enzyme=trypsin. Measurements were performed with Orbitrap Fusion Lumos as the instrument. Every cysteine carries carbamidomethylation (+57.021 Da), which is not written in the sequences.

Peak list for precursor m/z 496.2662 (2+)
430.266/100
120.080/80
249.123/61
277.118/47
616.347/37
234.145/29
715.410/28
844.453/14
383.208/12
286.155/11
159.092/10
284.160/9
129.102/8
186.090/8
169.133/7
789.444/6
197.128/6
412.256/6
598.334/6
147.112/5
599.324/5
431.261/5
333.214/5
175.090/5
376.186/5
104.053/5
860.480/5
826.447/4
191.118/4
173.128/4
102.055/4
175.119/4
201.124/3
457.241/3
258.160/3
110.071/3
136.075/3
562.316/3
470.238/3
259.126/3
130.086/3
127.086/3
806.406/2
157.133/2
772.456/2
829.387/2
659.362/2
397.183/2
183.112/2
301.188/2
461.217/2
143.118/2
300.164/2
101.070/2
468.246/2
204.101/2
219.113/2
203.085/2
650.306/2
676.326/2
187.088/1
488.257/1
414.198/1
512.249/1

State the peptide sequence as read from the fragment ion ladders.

Taking the precursor at m/z 496.2662 with its charge of 2+, we get a neutral mass of 990.518 Da.

y series, read from the C-terminus, starting from water plus a proton (19.018):
y1 147.112: +128.094 = K
y2 234.145: +87.033 = S
y3 333.214: +99.069 = V
y4 430.266: +97.052 = P
y5 616.347: +186.081 = W
y6 715.410: +99.063 = V
y7 844.453: +129.043 = E
Step from the last y ion to MH+: 147.07 = F

Reading from the N-terminal end, the b series starts at a proton (1.007):
b2 277.118: +276.111 = a mass that would fit E + F
b3 376.186: +99.068 = V

The peptide matched here is FEVWPVSK; its mass is calculated as 990.517 Da.

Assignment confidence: 99%
Explained peaks:
430.27	y4+
120.08	imm. F
249.12	a2+
277.12	b2+
616.35	y5+
234.15	y2+
715.41	y6+
844.45	y7+
383.21	int. VWP
286.16	int. VW
159.09	imm. W
284.16	int. PVS
129.10	y1-H2O+
169.13	int. PV-CO
197.13	int. PV
412.26	y4-H2O+
598.33	y5-H2O+
147.11	y1+
599.32	y5-NH3+
333.21	y3+
376.19	b3+
826.45	y7-H2O+
102.06	imm. E
258.16	int. VW-CO
470.24	int. WPVS
130.09	y1-NH3+
300.16	y5-NH3++
512.25	int. EVWP